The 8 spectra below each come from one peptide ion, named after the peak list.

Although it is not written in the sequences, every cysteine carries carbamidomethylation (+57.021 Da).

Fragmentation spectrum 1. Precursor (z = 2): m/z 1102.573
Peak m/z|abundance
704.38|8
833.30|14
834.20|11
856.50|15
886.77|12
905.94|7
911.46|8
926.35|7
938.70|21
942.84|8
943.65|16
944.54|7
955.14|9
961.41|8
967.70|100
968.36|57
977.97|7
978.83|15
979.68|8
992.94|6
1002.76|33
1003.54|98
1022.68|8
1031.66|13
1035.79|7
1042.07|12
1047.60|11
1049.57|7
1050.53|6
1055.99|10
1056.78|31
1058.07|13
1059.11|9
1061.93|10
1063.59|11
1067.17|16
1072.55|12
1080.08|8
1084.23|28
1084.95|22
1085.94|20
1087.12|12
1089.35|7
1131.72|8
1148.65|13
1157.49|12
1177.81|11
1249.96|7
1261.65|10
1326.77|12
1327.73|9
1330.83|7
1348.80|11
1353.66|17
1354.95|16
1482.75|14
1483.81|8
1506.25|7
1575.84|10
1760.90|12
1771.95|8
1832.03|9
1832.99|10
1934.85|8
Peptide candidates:
1) LVEEIYMGNVLSGGLGQAPTR - 0.90
Monoisotopic mass: 2203.1307 Da; Protein match: acetyl-CoA C-acetyltransferase (KP509_09G040700, A0A8T2TZR1); Taxon: Ceratopteris richardii
Marked peaks: 1056.78 = y11, 943.65 = y10, 856.50 = y9, 1031.66 = b9-H2O, 1148.65 = b10, 1326.77 = y14, 1760.90 = b17, 1348.80 = b12, 1261.65 = b11, 1832.99 = b18 iso1, 1575.84 = b15, 1327.73 = y14 iso1, 1832.03 = b18, 1131.72 = b10-NH3, 1049.57 = b9, 944.54 = y10 iso1, 1330.83 = b12-H2O

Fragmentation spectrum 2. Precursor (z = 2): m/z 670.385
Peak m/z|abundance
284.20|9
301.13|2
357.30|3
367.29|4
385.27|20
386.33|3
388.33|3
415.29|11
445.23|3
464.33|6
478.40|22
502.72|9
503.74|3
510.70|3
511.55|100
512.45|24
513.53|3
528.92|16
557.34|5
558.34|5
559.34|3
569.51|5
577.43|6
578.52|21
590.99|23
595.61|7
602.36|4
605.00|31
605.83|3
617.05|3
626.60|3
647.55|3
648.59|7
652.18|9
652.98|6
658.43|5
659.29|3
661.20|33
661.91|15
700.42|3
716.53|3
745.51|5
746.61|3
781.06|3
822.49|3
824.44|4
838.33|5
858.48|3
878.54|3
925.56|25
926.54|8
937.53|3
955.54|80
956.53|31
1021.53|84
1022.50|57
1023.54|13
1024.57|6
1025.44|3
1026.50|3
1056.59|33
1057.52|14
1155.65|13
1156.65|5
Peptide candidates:
1) AIVTPLKDSPWL - 0.99
Monoisotopic mass: 1338.7547 Da; Protein match: Aldehyde dehydrogenase domain-containing protein (KP509_24G037400, A0A8T2RTV5); Taxon: Ceratopteris richardii
Marked peaks: 955.54 = y8, 661.20 = parent-H2O^2, 1056.59 = y9, 605.00 = b11^2, 956.53 = y8 iso1, 925.56 = b9, 478.40 = y8^2, 578.52 = y10^2, 385.27 = b4, 528.92 = y9^2, 1057.52 = y9 iso1, 1155.65 = y10, 415.29 = y3, 284.20 = b3, 926.54 = b9 iso1, 464.33 = b5-H2O, 577.43 = b6-H2O, 1156.65 = y10 iso1, 745.51 = y6, 367.29 = b4-H2O, 357.30 = a4, 937.53 = y8-H2O, 858.48 = y7, 746.61 = y6 iso1, 386.33 = b4 iso1

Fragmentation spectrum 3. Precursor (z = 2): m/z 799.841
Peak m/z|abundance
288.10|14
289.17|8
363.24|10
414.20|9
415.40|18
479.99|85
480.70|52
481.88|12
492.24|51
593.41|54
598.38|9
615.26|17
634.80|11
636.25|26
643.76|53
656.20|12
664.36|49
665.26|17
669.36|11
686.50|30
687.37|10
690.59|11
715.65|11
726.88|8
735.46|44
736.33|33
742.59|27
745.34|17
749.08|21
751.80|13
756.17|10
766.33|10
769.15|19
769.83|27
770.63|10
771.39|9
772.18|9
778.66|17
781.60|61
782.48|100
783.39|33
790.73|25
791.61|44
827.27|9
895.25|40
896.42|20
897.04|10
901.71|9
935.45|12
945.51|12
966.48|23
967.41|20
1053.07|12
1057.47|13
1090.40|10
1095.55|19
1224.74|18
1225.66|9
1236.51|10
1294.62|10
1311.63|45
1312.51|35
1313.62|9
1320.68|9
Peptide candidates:
1) WTSEEACAATETSR - 0.99
Monoisotopic mass: 1597.6679 Da; Protein match: FAD-binding PCMH-type domain-containing protein (KP509_10G012700, A0A8T2TW97); Taxon: Ceratopteris richardii
Marked peaks: 593.41 = y5, 492.24 = y4, 664.36 = y6, 1311.63 = y12, 735.46 = y7, 1312.51 = y12 iso1, 966.48 = y9, 1095.55 = y10, 615.26 = b5-H2O, 665.26 = y6 iso1, 288.10 = b2, 935.45 = b8, 1236.51 = b11, 1294.62 = y12-NH3, 363.24 = y3

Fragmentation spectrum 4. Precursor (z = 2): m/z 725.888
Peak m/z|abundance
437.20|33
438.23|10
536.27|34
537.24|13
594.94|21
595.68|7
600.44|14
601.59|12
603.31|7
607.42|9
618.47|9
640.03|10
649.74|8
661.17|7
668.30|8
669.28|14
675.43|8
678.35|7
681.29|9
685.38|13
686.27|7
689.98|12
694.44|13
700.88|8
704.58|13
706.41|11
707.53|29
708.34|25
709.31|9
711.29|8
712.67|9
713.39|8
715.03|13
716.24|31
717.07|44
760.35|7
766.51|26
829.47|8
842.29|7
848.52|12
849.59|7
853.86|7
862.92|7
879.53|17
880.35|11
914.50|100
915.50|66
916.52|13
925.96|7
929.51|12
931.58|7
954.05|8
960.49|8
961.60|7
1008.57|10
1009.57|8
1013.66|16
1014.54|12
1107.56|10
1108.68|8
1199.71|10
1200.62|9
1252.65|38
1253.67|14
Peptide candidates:
1) VVDEEIYTLIEK - 0.90
Monoisotopic mass: 1449.7603 Da; Protein match: Serine hydroxymethyltransferase (KP509_35G055800, A0A8T2QGI2); Taxon: Ceratopteris richardii
Marked peaks: 717.07 = parent-H2O^2, 1252.65 = y10, 766.51 = y6, 879.53 = y7, 1253.67 = y10 iso1, 685.38 = b6, 848.52 = b7, 880.35 = y7 iso1, 1008.57 = y8, 1009.57 = y8 iso1, 931.58 = b8-H2O, 686.27 = b6 iso1, 849.59 = b7 iso1, 603.31 = y5

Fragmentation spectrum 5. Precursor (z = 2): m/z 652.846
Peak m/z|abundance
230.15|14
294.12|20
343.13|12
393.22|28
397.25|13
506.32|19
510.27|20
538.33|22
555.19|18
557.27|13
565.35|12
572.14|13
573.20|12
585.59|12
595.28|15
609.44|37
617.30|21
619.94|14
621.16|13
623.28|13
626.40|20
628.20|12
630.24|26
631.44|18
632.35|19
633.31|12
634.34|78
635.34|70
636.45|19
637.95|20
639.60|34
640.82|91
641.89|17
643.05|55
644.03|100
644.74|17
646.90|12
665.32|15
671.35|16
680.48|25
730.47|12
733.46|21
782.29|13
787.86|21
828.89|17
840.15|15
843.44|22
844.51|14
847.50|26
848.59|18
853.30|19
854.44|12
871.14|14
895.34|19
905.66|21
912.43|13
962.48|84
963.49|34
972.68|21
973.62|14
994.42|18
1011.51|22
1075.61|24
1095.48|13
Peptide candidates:
1) DNIDNVQIVFK - 0.99
Monoisotopic mass: 1303.6772 Da; Protein match: Glucose-6-phosphate 1-dehydrogenase (KP509_22G049900, A0A8T2S4Z9); Taxon: Ceratopteris richardii
Marked peaks: 644.03 = parent-H2O^2, 962.48 = y8, 634.34 = y5, 963.49 = y8 iso1, 393.22 = y3, 847.50 = y7, 1075.61 = y9, 1011.51 = b9, 538.33 = y9^2, 733.46 = y6, 294.12 = y2, 506.32 = y4, 555.19 = b5-NH3, 848.59 = y7 iso1, 671.35 = b6, 595.28 = y10^2, 230.15 = b2, 782.29 = b7-NH3, 572.14 = b5, 912.43 = b8, 343.13 = b3

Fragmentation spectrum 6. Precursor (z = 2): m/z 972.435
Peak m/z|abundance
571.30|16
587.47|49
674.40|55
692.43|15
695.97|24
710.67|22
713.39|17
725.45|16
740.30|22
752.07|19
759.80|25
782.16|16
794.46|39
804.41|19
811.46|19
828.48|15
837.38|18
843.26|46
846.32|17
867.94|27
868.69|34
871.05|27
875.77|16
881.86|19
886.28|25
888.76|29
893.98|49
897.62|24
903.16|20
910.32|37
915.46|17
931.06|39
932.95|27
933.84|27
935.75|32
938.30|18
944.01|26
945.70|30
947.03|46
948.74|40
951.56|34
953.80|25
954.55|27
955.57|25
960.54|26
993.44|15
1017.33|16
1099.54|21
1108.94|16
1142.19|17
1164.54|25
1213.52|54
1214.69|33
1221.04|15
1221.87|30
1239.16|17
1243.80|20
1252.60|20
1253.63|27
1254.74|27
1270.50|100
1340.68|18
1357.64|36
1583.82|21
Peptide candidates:
1) ASQSDEIDFNYSPQTNK - 0.90
Monoisotopic mass: 1942.8545 Da
Marked peaks: 1270.50 = b11, 674.40 = y6, 1213.52 = y10, 587.47 = y5, 1357.64 = b12, 951.56 = y8, 1214.69 = y10 iso1, 1253.63 = b11-NH3, 1254.74 = b11-NH3 iso1, 1252.60 = b11-H2O, 1340.68 = b12-NH3, 837.38 = y7, 713.39 = b7-H2O, 846.32 = b8, 993.44 = b9, 828.48 = b8-H2O

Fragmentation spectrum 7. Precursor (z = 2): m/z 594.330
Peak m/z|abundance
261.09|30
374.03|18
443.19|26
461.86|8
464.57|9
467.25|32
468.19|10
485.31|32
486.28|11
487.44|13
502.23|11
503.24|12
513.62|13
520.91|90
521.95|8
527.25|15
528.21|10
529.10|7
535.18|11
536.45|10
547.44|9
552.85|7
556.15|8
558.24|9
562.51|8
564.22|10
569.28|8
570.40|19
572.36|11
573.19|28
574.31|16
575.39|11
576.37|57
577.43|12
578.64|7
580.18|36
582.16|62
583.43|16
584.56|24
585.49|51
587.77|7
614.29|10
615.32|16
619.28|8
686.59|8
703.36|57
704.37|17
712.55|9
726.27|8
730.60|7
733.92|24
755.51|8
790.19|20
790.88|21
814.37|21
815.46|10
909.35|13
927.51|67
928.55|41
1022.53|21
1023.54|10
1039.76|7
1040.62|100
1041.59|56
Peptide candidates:
1) TVGAGVISEIIE - 0.90
Monoisotopic mass: 1186.6445 Da; Protein match: Elongation factor Tu (KP509_10G078000, A0A8T2TYX6); Taxon: Ceratopteris richardii
Marked peaks: 1040.62 = b11, 927.51 = b10, 703.36 = y6, 1041.59 = b11 iso1, 585.49 = parent-H2O^2, 928.55 = b10 iso1, 485.31 = b6, 467.25 = b6-H2O, 261.09 = y2, 814.37 = b9, 1022.53 = b11-H2O, 704.37 = y6 iso1, 503.24 = y4, 486.28 = b6 iso1, 815.46 = b9 iso1, 468.19 = b6-H2O iso1, 1023.54 = b11-H2O iso1

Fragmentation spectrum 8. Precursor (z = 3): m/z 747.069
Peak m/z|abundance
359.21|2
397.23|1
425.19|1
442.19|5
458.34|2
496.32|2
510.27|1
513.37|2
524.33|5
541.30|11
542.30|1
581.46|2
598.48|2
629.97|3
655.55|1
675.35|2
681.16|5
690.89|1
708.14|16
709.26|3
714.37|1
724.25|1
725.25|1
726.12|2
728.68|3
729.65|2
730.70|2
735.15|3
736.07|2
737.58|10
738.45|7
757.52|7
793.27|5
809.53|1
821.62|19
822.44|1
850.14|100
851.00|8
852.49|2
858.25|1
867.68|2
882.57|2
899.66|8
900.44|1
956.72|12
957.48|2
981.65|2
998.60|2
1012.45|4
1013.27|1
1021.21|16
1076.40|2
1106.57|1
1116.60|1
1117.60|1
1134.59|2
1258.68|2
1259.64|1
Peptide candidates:
1) VVENVGGAVPDALTTDAEVVKR - 0.90
Monoisotopic mass: 2238.1856 Da; Protein match: Endoplasmin homolog (KP509_32G055000, A0A8T2QTH4); Taxon: Ceratopteris richardii
Marked peaks: 850.14 = y17^2, 821.62 = y16^2, 1021.21 = y20^2, 708.14 = y13^2, 956.72 = y19^2, 541.30 = b5, 899.66 = y18^2, 757.52 = y14^2, 681.16 = y20^3, 793.27 = y15^2, 442.19 = b4, 524.33 = b5-NH3, 542.30 = b5 iso1

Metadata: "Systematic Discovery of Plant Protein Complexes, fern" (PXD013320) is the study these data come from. Source species: Ceratopteris richardii. Digestion was done with trypsin. Acquisition was done on Orbitrap Fusion. Low-resolution MS/MS; allow 0.5 m/z on fragment masses.